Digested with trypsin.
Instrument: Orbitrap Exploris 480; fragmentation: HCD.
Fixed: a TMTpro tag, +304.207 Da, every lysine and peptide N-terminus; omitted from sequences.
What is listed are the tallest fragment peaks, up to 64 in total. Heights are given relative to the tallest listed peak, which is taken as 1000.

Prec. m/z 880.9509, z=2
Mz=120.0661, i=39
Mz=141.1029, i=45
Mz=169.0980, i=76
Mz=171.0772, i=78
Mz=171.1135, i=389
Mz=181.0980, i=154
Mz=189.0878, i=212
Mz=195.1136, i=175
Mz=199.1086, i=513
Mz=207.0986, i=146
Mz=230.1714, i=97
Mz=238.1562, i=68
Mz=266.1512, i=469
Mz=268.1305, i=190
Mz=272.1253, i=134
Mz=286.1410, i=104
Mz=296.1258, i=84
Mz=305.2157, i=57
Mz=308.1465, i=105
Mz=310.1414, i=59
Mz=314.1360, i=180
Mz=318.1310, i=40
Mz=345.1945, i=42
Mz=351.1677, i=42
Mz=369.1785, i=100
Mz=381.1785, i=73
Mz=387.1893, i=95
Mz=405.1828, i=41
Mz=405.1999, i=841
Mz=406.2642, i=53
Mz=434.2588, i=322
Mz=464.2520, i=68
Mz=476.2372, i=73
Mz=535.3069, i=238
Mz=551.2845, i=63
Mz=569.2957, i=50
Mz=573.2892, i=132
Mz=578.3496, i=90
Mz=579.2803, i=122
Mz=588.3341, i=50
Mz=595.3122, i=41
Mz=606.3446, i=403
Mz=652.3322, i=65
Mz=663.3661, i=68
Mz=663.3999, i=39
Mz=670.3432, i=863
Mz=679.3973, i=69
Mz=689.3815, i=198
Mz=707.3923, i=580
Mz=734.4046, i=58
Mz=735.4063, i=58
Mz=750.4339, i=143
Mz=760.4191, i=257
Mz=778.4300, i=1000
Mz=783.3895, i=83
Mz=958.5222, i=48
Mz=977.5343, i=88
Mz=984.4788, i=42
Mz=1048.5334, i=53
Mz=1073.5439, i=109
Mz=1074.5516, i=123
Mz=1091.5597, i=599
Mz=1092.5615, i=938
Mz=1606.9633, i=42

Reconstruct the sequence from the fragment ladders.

Charge 2+ and m/z 880.9509 put the neutral mass of the precursor at 1759.887 Da.

y series, read from the C-terminus, starting from water plus a proton (19.018):
y1 120.0661: +101.0483 = T
y2 207.0986: +87.0325 = S
y3 308.1465: +101.0479 = T
y4 405.1999: +97.0534 = P
y5 476.2372: +71.0373 = A
y6 573.2892: +97.0520 = P
y7 670.3432: +97.0540 = P
Gap from the last y ion to MH+: 1090.55 = a gap, not read here

b series read N-terminus first; origin at a proton (1.007):
b1 434.2588: +433.2515 = E with the terminal +304.21
b2 535.3069: +101.0481 = T
b3 606.3446: +71.0377 = A
b4 707.3923: +101.0477 = T
b5 778.4300: +71.0377 = A
b ion 1091.5597: +313.1297 = a gap, not read here

That gives ETATA[313.1297 Da]PPAPTST; these steps do not settle the rest.

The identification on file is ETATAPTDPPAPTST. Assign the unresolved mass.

PTD accounts for the 313.1297 gap (calc. 313.127).
The peptide's calculated mass is 1759.880 Da.

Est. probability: 99%
Explained peaks: [(120.0661, "y1"), (141.1029, "internal AP-CO"), (169.0980, "internal AP"), (171.1135, "internal PT-CO"), (181.0980, "internal PT-H2O"), (189.0878, "y2-H2O"), (195.1136, "internal PP"), (199.1086, "internal PT"), (207.0986, "y2"), (266.1512, "internal PPA"), (268.1305, "internal PTS-H2O"), (286.1410, "internal PTS"), (296.1258, "internal PTD-H2O"), (305.2157, "intact tag"), (308.1465, "y3"), (310.1414, "internal DPP"), (314.1360, "internal PTD"), (381.1785, "internal DPPA"), (387.1893, "y4-H2O"), (405.1999, "y4"), (406.2642, "a1"), (434.2588, "b1"), (464.2520, "internal PPAPT"), (476.2372, "y5"), (535.3069, "b2"), (551.2845, "internal PPAPTS"), (573.2892, "y6"), (578.3496, "a3"), (579.2803, "internal PTDPPA"), (588.3341, "b3-H2O"), (606.3446, "b3"), (652.3322, "y7-H2O"), (670.3432, "y7"), (679.3973, "a4"), (689.3815, "b4-H2O"), (707.3923, "b4"), (750.4339, "a5"), (760.4191, "b5-H2O"), (778.4300, "b5"), (958.5222, "b7-H2O"), (1073.5439, "b8-H2O"), (1074.5516, "b8-H2O M+1"), (1091.5597, "b8")]